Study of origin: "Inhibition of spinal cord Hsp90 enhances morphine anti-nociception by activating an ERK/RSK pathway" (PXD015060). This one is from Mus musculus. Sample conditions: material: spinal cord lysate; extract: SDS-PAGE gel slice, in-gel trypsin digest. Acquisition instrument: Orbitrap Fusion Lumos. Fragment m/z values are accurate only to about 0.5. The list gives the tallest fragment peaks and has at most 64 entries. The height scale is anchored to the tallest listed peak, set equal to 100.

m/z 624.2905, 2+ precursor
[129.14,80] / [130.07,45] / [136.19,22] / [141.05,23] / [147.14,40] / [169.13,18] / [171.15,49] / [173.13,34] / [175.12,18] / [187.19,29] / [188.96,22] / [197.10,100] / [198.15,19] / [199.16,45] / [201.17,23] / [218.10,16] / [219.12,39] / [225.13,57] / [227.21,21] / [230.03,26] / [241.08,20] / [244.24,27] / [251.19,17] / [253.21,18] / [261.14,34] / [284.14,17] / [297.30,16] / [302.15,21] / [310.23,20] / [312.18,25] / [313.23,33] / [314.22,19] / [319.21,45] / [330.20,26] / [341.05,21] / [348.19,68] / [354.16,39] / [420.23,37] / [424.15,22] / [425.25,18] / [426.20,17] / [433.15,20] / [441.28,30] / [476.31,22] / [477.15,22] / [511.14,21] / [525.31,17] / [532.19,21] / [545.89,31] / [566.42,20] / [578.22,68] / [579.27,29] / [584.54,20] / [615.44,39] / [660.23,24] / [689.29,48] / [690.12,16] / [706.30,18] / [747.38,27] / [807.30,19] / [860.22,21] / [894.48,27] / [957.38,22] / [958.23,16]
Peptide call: [Ammonia-loss]-QLESTQTESNK
Confidence in the match: almost certain
Other contenders: none
Mods: ammonia loss on the N-terminus | Formula: C50H82N14O23 | Calculated mass: 1246.5677 Da | From protein: Kinesin-1 heavy chain (Kif5b, Q61768) | Residues: 610-620 | Precursor neutral mass: 1246.566 Da | Residues the ladder does not order: Q1-L2, T7-E8
Fragment matches: y1-H2O+ (129.14), y1+ (147.14), a2+ (197.10), b2+ (225.13), y2+ (261.14), y3-H2O+ (330.20), y3+ (348.19), b3+ (354.16), b4-NH3+ (424.15), b4+ (441.28), b5-NH3+ (525.31), y5+ (578.22), y5+ 13C (579.27), p-H2O++ (615.44), y6+ (706.30), y7+ (807.30), y8+ (894.48)